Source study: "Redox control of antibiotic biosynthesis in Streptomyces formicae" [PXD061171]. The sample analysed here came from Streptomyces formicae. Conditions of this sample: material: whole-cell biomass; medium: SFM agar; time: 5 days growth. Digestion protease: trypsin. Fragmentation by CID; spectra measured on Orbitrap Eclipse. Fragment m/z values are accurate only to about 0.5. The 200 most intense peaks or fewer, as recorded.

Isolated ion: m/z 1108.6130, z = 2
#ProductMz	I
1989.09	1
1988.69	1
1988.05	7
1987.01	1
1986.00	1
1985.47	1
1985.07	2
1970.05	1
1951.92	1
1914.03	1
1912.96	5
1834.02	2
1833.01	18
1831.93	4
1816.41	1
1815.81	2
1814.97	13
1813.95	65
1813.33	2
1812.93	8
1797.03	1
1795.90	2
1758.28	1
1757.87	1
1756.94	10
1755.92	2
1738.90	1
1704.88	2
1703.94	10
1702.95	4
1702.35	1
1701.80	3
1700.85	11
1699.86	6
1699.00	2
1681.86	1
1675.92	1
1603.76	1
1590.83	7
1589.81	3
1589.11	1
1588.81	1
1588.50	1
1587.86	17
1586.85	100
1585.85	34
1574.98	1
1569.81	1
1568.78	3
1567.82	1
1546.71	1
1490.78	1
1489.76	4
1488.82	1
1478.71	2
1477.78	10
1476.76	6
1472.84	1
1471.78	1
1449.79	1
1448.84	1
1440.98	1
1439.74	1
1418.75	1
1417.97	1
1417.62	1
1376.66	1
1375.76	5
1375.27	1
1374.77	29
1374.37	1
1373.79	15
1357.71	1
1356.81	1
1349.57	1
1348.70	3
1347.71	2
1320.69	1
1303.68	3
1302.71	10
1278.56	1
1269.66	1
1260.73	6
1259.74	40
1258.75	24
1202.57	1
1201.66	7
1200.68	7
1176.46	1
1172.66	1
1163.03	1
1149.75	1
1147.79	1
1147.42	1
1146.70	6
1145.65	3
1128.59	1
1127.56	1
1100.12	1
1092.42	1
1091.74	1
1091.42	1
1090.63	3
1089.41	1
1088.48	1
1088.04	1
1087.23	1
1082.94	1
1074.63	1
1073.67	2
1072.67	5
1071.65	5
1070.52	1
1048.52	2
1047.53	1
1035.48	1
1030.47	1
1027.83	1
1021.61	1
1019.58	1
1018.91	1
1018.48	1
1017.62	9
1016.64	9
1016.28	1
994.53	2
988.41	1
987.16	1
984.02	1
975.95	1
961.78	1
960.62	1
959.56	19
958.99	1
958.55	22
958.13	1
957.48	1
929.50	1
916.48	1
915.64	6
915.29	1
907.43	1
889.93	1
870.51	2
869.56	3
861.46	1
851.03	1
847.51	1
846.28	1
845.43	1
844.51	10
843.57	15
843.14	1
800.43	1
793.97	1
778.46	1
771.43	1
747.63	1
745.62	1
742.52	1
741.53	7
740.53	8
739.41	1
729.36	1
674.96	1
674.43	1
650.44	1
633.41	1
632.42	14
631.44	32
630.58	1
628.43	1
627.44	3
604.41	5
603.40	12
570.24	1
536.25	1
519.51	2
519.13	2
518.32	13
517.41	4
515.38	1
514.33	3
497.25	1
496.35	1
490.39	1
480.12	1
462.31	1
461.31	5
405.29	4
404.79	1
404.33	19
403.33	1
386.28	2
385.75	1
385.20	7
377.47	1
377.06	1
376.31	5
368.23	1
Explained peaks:
mz,ion
376.31,a1
385.20,y3
404.33,b1
461.31,b2
462.31,b2 13C
514.33,y4
518.32,b3
519.13,b3 13C
603.40,a4
627.44,y5
628.43,y5 13C
631.44,b4
632.42,b4 13C
740.53,y6
843.57,b6
844.51,b6 13C
869.56,y7
870.51,y7 13C
958.55,b7
1016.64,y8
1071.65,b8
1145.65,y9
1200.68,b9
1258.75,y10
1373.79,y11
1476.76,b11
1568.78,y13-17
1569.81,y13-17 13C
1585.85,y13
1589.81,b12
1702.95,b13
1812.93,y16
1813.95,b14-18
1814.97,b14-18 13C
1831.93,b14
Peptide: [TMTpro]-VGGLPDDIEFELIEPLR [secure, 99%]
Modified residues: a TMTpro tag on the N-terminus | Chemical formula: C95[13C]7H163N21[15N]2O31 | Calculated mass: 2215.2061 Da | Error: +2.4 ppm | Matched intensity: 43% | Backbone bonds with an ion: 13 of 16 | From protein: GMP synthase [glutamine-hydrolyzing] (guaA, A0A291QE45) | Organism: Streptomyces formicae | Cleavage: one end was not made by the enzyme | Order not shown by the fragments: P5-D6, P15-R17